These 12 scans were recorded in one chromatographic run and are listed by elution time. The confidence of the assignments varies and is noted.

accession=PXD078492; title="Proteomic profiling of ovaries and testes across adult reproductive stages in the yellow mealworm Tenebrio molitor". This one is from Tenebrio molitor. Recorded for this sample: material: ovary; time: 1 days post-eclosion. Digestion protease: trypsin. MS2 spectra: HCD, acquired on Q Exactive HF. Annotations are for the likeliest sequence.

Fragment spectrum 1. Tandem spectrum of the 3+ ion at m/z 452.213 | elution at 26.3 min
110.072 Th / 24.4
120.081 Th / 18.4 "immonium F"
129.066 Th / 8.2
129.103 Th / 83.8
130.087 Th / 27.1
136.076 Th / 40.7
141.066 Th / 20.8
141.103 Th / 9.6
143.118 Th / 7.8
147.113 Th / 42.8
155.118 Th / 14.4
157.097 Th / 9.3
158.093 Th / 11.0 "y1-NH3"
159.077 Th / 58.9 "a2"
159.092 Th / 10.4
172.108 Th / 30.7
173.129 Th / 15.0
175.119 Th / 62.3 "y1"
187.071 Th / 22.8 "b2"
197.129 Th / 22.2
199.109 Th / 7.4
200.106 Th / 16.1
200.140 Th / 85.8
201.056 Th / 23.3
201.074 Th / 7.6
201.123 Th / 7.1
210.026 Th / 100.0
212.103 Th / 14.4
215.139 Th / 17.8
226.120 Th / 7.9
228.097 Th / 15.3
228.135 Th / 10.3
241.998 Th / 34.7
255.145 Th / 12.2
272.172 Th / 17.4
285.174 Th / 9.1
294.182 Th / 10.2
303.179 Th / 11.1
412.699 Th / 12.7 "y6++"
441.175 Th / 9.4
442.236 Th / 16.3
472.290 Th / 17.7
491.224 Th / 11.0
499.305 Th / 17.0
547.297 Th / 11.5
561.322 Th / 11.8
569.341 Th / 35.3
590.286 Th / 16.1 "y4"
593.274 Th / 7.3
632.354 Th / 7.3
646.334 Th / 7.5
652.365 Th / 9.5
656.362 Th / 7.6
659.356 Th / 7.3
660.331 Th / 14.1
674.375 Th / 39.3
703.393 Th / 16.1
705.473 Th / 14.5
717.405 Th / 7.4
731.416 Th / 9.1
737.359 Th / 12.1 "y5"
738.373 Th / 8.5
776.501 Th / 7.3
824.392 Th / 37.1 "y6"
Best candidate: DAGSTVSFD(cam)KDR (very low); alternatively DAGSTVSFDKD(cam)R (very low); alternatively DAGSTVSFDK(cam)DR (very low)

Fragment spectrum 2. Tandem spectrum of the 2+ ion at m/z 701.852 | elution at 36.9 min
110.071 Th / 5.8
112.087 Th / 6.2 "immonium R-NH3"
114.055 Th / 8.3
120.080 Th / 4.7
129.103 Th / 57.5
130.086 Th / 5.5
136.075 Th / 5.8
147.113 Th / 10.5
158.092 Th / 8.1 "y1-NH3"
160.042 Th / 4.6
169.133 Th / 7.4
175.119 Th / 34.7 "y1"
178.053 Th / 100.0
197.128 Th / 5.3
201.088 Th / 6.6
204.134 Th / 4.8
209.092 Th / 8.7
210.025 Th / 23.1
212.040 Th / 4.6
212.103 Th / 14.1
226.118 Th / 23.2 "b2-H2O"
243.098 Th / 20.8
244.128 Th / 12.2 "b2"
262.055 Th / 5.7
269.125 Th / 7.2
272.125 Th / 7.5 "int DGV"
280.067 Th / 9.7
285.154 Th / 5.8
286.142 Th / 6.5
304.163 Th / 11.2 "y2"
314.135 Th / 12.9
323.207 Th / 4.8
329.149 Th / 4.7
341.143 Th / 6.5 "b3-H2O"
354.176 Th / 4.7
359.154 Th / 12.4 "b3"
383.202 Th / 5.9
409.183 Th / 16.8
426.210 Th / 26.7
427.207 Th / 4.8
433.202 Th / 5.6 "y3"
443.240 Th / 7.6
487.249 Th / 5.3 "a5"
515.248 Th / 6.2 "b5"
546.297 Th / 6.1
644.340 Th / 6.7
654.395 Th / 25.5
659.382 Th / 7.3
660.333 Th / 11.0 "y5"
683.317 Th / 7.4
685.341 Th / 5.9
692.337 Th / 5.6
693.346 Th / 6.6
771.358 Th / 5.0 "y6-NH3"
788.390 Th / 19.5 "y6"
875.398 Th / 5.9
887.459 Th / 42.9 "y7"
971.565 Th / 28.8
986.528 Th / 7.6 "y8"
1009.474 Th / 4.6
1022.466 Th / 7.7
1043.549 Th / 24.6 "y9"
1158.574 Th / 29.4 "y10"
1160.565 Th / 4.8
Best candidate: DKDGVVQNIEER via the M+1 peak (high)
Matched intensity: 34%
Organism: Tenebrio molitor

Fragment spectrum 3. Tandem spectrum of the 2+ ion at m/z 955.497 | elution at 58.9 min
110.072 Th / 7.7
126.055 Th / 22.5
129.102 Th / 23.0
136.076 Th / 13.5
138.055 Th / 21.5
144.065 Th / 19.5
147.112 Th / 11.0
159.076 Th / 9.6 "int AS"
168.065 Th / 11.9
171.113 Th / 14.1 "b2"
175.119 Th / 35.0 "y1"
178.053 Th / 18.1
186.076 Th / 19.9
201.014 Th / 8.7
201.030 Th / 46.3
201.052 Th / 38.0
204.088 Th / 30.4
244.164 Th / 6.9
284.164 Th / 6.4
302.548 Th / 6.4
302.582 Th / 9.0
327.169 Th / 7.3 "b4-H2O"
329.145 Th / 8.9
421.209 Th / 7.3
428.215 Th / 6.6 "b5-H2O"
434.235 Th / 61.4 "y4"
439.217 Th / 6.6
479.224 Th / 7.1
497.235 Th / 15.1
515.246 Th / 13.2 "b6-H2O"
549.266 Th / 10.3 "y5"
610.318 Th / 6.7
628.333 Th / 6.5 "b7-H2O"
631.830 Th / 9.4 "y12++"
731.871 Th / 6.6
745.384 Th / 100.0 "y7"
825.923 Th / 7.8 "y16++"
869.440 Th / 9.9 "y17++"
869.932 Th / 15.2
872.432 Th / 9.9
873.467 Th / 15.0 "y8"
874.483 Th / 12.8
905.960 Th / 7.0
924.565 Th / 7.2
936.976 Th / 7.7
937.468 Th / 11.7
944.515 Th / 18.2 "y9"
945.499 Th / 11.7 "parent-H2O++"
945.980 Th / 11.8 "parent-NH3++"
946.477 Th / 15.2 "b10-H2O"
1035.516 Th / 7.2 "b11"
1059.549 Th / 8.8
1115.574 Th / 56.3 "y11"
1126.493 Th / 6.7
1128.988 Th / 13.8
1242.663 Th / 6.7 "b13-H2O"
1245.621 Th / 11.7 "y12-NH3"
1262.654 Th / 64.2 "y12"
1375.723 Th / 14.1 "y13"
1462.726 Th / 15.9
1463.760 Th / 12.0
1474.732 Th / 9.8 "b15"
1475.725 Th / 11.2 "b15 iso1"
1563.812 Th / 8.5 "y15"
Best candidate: VASSTSIFGNAKPVDTSAR via the M+2 peak (high)
Matched intensity: 52%
Organism: Tenebrio molitor

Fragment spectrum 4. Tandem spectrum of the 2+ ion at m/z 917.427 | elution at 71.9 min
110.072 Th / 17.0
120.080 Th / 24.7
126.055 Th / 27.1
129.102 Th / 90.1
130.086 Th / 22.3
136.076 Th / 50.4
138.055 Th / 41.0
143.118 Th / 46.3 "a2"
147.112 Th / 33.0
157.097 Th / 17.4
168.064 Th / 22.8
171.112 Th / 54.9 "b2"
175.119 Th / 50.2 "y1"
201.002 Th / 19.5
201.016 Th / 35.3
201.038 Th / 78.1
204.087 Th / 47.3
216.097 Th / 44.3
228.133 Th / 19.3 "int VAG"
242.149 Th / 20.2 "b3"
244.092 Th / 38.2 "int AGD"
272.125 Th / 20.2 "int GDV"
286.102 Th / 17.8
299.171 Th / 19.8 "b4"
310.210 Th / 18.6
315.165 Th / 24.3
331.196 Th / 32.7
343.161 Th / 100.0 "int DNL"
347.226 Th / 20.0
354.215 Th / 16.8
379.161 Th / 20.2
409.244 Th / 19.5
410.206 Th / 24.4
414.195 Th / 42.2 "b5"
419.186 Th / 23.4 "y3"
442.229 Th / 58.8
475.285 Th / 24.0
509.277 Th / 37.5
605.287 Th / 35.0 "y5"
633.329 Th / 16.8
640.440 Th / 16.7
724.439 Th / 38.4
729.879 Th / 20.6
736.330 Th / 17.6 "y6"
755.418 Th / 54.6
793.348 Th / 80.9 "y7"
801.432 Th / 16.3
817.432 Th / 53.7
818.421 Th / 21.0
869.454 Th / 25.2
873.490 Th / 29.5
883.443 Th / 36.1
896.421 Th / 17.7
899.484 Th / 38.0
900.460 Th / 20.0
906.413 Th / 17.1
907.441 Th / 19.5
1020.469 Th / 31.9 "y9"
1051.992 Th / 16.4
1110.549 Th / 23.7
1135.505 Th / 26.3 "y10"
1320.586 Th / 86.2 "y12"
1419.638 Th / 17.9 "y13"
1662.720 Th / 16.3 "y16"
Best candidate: AVAGDVGQDNLGMSVEDR via the M+1 peak (high)
Matched intensity: 35%
Organism: Tenebrio molitor

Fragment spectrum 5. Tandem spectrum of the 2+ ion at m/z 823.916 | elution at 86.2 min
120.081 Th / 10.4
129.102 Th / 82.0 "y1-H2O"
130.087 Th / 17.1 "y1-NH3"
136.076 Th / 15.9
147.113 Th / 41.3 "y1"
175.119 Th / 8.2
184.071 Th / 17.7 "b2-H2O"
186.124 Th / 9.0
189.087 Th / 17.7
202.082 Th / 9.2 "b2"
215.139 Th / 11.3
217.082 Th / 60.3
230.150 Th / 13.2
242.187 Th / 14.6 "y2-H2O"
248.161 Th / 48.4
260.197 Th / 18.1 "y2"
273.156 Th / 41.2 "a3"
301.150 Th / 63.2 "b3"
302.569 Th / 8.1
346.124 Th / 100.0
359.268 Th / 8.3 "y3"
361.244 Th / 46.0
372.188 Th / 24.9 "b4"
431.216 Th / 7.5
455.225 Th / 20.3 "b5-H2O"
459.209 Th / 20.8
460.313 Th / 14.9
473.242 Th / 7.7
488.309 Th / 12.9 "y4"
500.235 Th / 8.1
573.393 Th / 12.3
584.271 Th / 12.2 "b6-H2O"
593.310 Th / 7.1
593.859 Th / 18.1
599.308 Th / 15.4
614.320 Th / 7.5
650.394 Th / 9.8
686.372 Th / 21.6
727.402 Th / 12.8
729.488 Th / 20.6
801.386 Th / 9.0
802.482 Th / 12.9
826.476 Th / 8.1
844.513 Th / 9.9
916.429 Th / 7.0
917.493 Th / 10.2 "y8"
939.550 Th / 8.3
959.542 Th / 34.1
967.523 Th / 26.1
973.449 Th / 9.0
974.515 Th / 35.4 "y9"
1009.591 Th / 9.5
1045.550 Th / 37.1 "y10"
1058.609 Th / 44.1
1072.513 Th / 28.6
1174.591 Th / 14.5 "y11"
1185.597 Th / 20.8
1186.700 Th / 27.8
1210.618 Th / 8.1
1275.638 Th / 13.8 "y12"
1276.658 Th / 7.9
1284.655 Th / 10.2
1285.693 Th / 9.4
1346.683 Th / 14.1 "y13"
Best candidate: (carb)-TGVATEAGDTNVEVLK (fairly high)
Matched intensity: 38%

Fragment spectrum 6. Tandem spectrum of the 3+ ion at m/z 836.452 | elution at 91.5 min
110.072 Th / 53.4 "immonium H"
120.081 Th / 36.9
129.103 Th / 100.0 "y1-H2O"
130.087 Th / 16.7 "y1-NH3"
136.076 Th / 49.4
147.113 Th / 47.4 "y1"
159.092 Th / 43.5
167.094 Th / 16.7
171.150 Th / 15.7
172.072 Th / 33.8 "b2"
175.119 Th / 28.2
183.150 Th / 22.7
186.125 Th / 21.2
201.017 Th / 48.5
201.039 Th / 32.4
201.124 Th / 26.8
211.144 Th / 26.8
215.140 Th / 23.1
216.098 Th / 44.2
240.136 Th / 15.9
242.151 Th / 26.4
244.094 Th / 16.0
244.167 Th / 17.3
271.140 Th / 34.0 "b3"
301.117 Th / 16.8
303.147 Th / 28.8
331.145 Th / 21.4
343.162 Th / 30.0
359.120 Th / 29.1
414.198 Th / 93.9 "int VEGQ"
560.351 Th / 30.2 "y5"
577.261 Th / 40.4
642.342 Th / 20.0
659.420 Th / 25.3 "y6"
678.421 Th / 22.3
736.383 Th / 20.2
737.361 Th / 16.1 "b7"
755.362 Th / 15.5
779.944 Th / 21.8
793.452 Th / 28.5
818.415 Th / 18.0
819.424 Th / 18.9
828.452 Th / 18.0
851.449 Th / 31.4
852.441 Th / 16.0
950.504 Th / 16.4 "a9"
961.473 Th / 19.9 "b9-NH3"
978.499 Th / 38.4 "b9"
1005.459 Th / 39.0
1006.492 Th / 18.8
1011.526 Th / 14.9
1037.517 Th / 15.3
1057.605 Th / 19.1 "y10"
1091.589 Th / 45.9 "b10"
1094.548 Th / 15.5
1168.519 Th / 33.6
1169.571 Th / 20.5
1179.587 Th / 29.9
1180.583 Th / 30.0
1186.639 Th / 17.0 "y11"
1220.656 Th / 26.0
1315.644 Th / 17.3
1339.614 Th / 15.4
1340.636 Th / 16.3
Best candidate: NGVLTDHQLLEVEGQNVVGLKDK via the M+2 peak (fairly high)
Matched intensity: 34%
Organism: Tenebrio molitor

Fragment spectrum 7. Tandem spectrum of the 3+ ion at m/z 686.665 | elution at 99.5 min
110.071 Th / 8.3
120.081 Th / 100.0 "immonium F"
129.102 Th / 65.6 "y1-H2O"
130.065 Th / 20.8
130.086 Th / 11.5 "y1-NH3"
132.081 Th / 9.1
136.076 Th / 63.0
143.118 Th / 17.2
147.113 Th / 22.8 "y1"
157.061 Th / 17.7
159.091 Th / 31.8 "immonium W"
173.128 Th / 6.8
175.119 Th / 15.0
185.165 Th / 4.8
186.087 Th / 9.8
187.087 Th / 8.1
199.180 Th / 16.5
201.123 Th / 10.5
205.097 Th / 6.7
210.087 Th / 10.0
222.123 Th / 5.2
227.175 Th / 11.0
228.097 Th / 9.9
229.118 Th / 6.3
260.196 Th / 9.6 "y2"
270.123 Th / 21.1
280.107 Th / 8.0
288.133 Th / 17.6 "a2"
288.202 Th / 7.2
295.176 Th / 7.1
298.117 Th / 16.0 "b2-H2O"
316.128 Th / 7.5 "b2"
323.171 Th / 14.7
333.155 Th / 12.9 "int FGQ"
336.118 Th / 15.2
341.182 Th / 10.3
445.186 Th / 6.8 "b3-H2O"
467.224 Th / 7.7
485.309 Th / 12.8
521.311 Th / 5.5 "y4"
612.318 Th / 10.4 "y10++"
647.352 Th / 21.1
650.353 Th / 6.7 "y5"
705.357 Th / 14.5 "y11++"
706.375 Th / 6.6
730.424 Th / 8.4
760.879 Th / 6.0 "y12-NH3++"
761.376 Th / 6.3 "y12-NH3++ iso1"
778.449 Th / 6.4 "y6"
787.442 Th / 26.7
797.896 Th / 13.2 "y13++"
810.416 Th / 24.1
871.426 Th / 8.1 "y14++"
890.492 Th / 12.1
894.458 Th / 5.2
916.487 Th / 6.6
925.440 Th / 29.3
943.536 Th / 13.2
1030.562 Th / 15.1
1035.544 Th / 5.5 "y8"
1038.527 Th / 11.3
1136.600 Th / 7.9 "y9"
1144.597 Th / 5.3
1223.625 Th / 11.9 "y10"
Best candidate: EWFGQWSTEQKENFLK via the M+1 peak (high)
Matched intensity: 43%
Organism: Tenebrio molitor

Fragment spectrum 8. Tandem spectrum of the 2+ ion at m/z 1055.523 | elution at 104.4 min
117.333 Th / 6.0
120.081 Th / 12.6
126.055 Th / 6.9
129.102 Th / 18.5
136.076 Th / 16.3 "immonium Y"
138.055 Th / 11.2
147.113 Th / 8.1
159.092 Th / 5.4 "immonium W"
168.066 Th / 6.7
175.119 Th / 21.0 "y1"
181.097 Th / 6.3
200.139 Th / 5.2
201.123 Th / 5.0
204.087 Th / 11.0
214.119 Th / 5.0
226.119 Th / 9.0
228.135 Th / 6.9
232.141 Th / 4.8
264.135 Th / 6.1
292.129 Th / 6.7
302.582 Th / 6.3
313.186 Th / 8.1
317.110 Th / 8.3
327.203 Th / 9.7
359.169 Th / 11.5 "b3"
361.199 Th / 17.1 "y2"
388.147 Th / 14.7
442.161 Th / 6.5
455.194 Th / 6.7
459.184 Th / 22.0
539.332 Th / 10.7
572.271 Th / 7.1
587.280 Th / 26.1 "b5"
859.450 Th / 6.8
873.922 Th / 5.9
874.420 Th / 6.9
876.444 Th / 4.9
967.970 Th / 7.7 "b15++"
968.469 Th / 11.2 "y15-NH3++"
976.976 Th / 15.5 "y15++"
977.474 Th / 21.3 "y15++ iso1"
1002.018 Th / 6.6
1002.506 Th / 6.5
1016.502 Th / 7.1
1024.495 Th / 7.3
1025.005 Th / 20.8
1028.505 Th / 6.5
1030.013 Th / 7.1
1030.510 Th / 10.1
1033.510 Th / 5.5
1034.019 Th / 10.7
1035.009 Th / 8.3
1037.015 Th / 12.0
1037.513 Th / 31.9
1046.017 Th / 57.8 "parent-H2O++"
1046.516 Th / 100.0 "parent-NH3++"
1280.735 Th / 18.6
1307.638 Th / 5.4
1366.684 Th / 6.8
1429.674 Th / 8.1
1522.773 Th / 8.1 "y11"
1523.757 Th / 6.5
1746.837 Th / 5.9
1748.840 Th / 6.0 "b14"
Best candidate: RSDLDEQLREYITEWR via the M+1 peak (medium)

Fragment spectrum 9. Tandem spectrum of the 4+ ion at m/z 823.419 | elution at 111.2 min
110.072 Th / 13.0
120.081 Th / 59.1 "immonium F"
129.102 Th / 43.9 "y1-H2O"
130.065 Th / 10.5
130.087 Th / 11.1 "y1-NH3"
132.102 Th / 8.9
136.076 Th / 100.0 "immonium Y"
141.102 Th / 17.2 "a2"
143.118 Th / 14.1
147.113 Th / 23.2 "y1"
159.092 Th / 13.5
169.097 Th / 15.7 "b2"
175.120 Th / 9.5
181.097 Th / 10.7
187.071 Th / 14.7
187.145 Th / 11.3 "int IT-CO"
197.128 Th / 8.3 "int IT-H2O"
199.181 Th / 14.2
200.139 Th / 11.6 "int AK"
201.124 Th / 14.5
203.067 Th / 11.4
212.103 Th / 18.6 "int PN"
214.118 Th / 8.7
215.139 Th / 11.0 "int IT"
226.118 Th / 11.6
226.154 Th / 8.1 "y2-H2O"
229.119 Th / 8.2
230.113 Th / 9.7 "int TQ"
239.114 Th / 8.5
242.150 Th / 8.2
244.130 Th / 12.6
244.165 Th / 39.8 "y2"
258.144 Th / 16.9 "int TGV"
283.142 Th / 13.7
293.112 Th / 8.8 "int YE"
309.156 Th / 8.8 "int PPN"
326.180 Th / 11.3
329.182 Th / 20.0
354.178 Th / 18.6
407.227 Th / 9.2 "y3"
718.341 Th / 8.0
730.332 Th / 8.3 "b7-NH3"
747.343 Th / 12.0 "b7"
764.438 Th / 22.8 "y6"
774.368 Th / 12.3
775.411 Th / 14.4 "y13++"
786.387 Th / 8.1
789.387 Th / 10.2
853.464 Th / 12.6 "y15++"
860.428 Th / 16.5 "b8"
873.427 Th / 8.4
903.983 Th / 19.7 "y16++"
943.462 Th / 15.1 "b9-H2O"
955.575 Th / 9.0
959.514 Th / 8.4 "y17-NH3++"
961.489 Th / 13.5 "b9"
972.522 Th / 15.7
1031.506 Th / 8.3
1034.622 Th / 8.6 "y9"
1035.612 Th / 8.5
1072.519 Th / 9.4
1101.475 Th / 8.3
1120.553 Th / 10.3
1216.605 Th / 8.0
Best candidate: APPNYGFITYETQTGVQNC(cam)LAAKPIFYPK via the M+2 peak (fairly high)
Matched intensity: 61%
Organism: Tenebrio molitor

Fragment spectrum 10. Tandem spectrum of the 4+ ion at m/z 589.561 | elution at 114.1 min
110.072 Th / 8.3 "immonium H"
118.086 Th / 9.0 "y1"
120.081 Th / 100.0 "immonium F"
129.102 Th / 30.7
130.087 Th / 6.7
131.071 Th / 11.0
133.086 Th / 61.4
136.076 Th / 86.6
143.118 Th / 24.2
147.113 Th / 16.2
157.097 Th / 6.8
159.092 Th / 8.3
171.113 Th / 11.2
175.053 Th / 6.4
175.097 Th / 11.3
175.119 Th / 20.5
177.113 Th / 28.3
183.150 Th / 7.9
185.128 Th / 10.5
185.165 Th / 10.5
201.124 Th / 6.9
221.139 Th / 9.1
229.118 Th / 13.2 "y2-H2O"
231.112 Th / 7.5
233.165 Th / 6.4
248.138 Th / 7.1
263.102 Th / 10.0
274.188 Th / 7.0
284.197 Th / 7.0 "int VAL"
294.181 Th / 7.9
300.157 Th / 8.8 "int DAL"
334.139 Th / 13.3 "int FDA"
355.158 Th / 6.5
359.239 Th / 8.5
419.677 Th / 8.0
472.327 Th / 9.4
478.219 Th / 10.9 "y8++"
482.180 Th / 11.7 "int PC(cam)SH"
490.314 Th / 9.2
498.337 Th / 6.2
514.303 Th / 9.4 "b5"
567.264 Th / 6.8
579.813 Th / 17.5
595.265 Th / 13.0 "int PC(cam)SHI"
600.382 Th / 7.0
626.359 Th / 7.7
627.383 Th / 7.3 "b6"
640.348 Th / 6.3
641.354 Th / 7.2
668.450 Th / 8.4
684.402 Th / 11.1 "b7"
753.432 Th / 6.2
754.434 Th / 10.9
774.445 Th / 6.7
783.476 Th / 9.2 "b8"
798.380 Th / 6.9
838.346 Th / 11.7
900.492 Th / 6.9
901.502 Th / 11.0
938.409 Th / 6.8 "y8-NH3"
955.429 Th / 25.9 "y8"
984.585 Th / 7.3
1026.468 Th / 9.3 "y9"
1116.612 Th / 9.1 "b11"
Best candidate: TKNVALGVFDALVAPC(cam)SHINEV via the M+1 peak (fairly high)
Matched intensity: 32%

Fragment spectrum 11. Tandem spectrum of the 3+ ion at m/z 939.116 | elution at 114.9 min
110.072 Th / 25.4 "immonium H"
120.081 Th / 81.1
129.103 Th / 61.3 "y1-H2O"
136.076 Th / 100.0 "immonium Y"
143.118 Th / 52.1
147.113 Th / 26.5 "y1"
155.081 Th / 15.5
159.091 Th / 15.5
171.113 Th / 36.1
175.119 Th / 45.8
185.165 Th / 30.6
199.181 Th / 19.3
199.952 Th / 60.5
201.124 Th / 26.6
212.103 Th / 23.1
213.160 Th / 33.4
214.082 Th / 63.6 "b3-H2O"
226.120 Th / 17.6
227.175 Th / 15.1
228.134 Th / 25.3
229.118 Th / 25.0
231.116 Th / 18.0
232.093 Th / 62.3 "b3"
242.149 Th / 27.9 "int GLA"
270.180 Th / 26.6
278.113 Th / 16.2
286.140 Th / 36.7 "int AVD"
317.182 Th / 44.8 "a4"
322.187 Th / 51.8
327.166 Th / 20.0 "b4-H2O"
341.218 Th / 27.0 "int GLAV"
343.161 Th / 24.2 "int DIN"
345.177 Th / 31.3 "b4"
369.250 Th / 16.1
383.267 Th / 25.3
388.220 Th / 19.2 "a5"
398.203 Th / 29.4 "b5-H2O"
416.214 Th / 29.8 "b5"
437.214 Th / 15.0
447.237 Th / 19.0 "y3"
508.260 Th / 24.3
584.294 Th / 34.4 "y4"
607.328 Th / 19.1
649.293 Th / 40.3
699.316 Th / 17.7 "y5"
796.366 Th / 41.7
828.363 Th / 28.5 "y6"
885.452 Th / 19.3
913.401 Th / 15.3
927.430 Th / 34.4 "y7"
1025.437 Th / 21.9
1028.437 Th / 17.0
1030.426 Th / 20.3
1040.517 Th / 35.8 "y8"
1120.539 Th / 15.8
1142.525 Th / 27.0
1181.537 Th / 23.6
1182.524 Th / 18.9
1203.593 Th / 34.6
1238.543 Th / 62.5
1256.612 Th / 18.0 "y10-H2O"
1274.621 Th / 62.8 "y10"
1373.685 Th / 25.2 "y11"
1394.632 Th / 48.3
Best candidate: SSGLAVDINYEEYVAYLVEDHHYK via the M+1 peak (high)
Matched intensity: 44%
Organism: Tenebrio molitor

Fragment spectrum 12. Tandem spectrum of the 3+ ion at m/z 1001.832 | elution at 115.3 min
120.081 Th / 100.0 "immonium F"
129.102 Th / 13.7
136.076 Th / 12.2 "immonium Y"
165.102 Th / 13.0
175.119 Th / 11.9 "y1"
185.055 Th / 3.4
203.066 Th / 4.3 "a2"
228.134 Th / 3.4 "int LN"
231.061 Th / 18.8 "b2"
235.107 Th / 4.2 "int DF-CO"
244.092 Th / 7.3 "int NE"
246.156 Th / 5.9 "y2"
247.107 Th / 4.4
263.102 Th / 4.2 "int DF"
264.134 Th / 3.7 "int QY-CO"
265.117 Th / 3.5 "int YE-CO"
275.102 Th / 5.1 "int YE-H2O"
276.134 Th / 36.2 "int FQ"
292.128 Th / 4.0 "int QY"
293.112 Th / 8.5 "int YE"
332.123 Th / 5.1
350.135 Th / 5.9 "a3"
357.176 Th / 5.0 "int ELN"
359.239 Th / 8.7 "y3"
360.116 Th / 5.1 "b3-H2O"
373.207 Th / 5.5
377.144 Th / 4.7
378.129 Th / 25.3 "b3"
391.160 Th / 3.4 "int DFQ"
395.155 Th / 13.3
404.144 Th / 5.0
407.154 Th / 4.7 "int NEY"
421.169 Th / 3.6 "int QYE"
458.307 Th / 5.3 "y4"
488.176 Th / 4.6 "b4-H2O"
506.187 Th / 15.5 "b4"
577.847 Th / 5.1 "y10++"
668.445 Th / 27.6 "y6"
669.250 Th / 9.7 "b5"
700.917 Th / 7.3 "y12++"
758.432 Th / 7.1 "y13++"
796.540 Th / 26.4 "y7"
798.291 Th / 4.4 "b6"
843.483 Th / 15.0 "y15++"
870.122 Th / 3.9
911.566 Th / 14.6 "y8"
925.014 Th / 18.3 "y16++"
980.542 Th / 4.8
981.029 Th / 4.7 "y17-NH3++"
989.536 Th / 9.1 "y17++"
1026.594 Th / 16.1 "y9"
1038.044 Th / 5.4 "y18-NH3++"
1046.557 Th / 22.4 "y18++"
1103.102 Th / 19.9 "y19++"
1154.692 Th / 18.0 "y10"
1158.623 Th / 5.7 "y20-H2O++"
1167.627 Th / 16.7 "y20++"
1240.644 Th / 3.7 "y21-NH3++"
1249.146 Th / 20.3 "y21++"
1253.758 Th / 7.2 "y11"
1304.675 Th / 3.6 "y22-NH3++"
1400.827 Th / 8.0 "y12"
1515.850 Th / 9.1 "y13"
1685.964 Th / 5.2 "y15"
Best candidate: DDFQYELNEYGIDFVKDDKPIVLAR via the M+1 peak (high)
Matched intensity: 89%
Organism: Tenebrio molitor